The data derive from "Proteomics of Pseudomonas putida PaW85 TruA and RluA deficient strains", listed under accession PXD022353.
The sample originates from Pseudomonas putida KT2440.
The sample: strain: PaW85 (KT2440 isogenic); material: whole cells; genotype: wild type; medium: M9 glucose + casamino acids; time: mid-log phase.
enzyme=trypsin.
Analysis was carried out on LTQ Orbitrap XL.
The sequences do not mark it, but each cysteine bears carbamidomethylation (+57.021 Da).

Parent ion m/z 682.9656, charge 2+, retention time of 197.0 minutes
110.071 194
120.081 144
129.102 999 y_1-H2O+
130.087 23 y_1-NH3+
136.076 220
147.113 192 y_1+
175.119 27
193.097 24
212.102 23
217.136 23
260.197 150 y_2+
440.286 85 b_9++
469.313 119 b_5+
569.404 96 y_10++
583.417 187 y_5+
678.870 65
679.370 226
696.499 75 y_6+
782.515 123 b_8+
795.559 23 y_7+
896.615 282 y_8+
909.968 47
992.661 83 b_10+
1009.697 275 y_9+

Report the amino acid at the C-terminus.
Lysine, written K.

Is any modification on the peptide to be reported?
No modifications to list.

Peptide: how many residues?
13 residues long.

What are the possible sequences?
{"AGVKLTVLPLLLK": "confident, 99%"}

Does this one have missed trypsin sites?
The missed-cleavage count is 1, with no cut after K4.

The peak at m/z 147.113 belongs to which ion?
For m/z 147.113, the assignment is y_1+: the last residue (K), charge 1+.